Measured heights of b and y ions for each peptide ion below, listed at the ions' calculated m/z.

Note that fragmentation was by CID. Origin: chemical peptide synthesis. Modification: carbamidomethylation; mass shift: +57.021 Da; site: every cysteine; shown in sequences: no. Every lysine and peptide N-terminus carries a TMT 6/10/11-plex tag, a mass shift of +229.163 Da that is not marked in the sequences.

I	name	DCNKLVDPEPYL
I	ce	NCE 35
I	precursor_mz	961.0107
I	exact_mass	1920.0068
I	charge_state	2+
M/Z	Rel. Int.	Annotation
345.1971	400	b1
392.2180	900	y3
594.8442	500	b6^2+
618.3134	1000	y5
619.2708	200	b3
652.3577	9999	b7^2+
700.8840	200	b8^2+
733.3403	200	y6
765.4053	2300	b9^2+
813.9317	200	b10^2+
895.4634	700	b11^2+
976.5286	200	b4
1089.6127	200	b5
1188.6812	900	b6
1302.7506	800	y9
1303.7080	4799	b7
1529.8033	500	b9

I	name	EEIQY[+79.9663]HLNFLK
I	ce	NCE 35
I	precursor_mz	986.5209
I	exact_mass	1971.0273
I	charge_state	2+
M/Z	Rel. Int.	Annotation
359.2128	3501	b1
376.2757	9398	y1
488.2554	9901	b2
489.3598	6498	y2
500.8107	300	y6^2+
555.2469	500	b6^2+
601.3395	6298	b3
611.7890	1800	b7^2+
622.3255	400	y7^2+
636.4282	6699	y3
668.8104	1600	b8^2+
686.3548	700	y8^2+
729.3980	7499	b4
742.8969	2400	y9^2+
750.4711	9999	y4
798.8867	2500	b10^2+
807.4182	1400	y10^2+
863.5552	7099	y5
972.4277	3601	b5
1000.6141	6201	y6
1109.4866	6498	b6
1222.5707	5000	b7
1243.6438	3401	y7
1336.6136	5097	b8
1371.7024	1600	y8
1483.6820	3999	b9
1484.7864	6401	y9
1596.7661	8500	b10
1613.8290	1500	y10

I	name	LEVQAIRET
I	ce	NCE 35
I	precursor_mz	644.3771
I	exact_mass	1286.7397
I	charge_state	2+
M/Z	Rel. Int.	Annotation
343.2543	2563	b1
405.2092	1025	y3
472.2969	6410	b2
473.2536	1794	y8^2+
518.2933	1025	y4
520.3267	6152	b7^2+
571.3653	6923	b3
584.8480	9999	b8^2+
589.3304	1538	y5
699.4238	4101	b4
717.3890	1538	y6
770.4610	5898	b5
816.4574	4870	y7
883.5450	4357	b6
945.5000	4101	y8

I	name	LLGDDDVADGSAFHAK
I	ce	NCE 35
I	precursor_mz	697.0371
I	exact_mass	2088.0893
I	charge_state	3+
M/Z	Rel. Int.	Annotation
224.1601	100	y2^2+
292.6895	3300	y3^2+
343.2543	1300	b1
366.2237	1500	y4^2+
376.2757	4399	y1
401.7423	1000	y5^2+
445.2583	500	y6^2+
447.3128	9999	y2
456.3383	1400	b2
473.7690	4599	y7^2+
513.3598	500	b3
531.2825	1200	y8^2+
566.8011	800	y9^2+
584.3718	7900	y3
616.3353	3200	y10^2+
628.3867	1800	b4
673.8488	1600	y11^2+
731.4402	4799	y4
743.4137	1400	b5
788.8757	400	y13^2+
802.4773	1600	y5
817.3864	1000	y14^2+
821.8992	3999	b14^2+
857.4177	2199	b15^2+
858.4406	6899	b6
873.9285	1300	y15^2+
889.5093	500	y6
946.5308	900	y7
957.5090	3899	b7
1028.5461	1800	b8
1061.5577	600	y8
1132.5948	400	y9
1143.5731	4199	b9
1200.5946	500	b10
1287.6266	400	b11
1358.6637	1000	b12
1505.7322	1300	b13

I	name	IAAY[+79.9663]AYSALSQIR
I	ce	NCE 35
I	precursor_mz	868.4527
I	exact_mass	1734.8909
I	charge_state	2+
M/Z	Rel. Int.	Annotation
288.2030	400	y2
343.2543	5000	b1
344.2110	700	y6^2+
414.2914	4399	b2
416.2616	700	y3
469.2587	200	y8^2+
485.3285	2800	b3
503.2936	2500	y4
616.3777	1899	y5
626.2921	500	y10^2+
661.8107	200	y11^2+
687.4148	2300	y6
697.3292	100	y12^2+
728.3582	1999	b4
774.4468	3000	y7
799.3953	2800	b5
937.5101	2800	y8
962.4586	2900	b6
1008.5472	2300	y9
1049.4906	600	b7
1120.5277	1200	b8
1233.6118	3601	b9
1251.5769	2199	y10
1320.6438	200	b10
1322.6140	4899	y11
1393.6511	9999	y12
1448.7024	600	b11
1561.7865	1899	b12